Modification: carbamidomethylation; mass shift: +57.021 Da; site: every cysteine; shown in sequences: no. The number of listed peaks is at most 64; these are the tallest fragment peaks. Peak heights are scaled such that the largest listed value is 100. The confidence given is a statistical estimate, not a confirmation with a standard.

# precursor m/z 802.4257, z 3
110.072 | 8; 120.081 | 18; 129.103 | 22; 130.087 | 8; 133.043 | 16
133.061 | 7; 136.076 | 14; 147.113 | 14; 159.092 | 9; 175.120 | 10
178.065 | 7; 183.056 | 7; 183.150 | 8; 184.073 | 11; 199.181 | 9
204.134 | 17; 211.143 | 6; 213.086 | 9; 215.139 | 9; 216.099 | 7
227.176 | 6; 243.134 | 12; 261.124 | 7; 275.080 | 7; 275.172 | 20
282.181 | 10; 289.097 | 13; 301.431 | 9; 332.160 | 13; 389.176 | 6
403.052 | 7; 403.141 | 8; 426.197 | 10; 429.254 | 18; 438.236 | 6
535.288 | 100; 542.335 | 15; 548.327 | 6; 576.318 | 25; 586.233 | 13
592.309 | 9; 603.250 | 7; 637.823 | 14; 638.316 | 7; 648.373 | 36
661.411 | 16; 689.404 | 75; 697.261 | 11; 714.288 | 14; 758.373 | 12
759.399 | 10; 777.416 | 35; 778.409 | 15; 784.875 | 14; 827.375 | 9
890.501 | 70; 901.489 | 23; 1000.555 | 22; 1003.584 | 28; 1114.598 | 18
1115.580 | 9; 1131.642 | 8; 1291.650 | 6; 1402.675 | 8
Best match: FPLAFIPDVNCQILELPYAGK - very high
Calculated monoisotopic mass: 2404.2501 Da; Mass error: +2.2 ppm; Backbone bonds with an ion: 16 of 20; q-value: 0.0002; Protein match: Serpin B6 (serpinb1l3, Q7T309); Position in protein: 205-225; Neutral mass: 2404.255 Da
Assignments: 147.113 y1 | 204.134 y2 | 275.172 y3 | 438.236 y4 | 535.288 y5 | 648.373 y6 | 777.416 y7 | 890.501 y8 | 1003.584 y9 | 1131.642 y10 | 429.254 b4 | 576.318 b5 | 689.404 b6 | 901.489 b8 | 1000.555 b9 | 1114.598 b10 | 1402.675 b12 | 129.103 y1-H2O | 130.087 y1-NH3 | 759.399 y7-H2O | 637.823 y11-NH3(2+) | 548.327 a5 | 661.411 a6 | 183.150 int PL-CO | 199.181 int IL-CO | 211.143 int PL | 213.086 int PD | 215.139 int LE-CO | 227.176 int IL | 243.134 int LE | 261.124 int PY | 275.080 int NC | 282.181 int PLA | 289.097 int CQ | 332.160 int PYA | 403.141 int NCQ | 426.197 int PDVN | 542.335 int PLAFI | 586.233 int PDVNC | 714.288 int PDVNCQ | 120.081 imm. F | 133.043 imm. C(cam) | 136.076 imm. Y

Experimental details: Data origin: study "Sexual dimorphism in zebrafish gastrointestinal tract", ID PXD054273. The analysed material came from Danio rerio. Sample conditions: material: gastrointestinal tract. Peptides were generated by digestion with trypsin. For these measurements the instrument was Q Exactive HF and fragmentation was done by HCD.